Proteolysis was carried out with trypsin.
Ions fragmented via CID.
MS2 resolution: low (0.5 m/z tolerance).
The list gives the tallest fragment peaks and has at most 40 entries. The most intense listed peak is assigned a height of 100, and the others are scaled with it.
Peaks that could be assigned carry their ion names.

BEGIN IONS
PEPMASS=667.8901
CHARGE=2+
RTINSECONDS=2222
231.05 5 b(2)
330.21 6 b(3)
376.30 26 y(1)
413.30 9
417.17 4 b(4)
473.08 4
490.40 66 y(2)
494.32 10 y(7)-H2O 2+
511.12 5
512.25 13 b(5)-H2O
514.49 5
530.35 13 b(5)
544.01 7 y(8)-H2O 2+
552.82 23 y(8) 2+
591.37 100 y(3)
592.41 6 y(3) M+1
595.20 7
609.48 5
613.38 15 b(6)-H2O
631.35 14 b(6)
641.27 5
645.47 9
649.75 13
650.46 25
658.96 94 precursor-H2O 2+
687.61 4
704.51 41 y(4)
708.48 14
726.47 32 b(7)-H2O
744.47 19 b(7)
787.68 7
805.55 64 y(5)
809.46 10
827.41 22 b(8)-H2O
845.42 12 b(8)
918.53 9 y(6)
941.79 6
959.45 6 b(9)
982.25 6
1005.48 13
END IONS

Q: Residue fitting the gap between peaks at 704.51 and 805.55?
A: The spacing comes out at 101.04. That corresponds to threonine (T), residue mass 101.05.

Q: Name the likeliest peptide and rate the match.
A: TEVSLTLTNK(tmt)
Certainty: 0.99